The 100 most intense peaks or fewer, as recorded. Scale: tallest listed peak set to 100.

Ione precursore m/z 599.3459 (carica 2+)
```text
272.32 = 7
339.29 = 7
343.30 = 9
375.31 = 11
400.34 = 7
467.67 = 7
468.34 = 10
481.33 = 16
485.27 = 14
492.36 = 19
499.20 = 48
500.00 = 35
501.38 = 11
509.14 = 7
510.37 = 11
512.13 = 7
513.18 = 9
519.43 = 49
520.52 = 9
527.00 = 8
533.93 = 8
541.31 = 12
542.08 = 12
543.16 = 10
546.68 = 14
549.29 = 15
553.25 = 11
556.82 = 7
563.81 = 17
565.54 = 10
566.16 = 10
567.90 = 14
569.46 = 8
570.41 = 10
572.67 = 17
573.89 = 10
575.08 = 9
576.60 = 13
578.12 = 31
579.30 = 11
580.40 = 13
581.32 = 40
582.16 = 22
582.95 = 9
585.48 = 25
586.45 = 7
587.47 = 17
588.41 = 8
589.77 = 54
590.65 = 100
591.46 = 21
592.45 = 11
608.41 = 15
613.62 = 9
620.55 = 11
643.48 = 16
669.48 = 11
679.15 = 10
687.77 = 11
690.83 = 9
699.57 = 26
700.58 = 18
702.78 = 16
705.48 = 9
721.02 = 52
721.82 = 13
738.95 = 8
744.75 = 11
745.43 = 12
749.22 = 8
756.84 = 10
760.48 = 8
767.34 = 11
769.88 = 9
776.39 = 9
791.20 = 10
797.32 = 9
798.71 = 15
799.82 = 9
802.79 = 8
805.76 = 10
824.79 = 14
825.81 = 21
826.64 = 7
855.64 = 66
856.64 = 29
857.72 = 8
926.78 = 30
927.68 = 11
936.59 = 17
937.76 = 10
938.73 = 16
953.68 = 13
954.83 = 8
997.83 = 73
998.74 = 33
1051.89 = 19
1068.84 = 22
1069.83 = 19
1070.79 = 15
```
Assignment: TVAAGVNPLDIK
How sure: 99%
Modified residues: none
Formula: C53H92N14O17
Precursor mass error: +0.6 ppm
Matched intensity: 32%
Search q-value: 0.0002
Precursor neutral mass: 1196.677 Da
Stretches of unproven order: T1-V2, P8-L9, I11-K12
Labelled peaks: y3+ +DIK 375.31; y5+ +PL 585.48; y6+ +N 699.57; y7+ +V 798.71; y8+ +G 855.64; y9+ +A 926.78; y10+ +A 997.83; b3+ +TVA 272.32; b4+ +A 343.30; b5+ +G 400.34; b7+ +VN 613.62; b10+ +PLD 938.73; b6-H2O+ 481.33; b6+ or y10++ 499.20; prec-H2O++ 590.65; y5+ iso1 586.45; y7+ iso1 799.82; y8+ iso1 856.64; y9+ iso1 927.68; y10+ iso1 998.74

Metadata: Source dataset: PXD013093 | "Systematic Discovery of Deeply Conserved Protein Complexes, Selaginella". The material is from Selaginella moellendorffii. The sample: run type: fraction series; material: green tissue; extract: native protein extract, size exclusion chromatography; fraction: SEC fraction 03. Proteins were proteolysed with trypsin. Spectra were acquired on Orbitrap Fusion Lumos. MS2 resolution: low (0.5 m/z tolerance).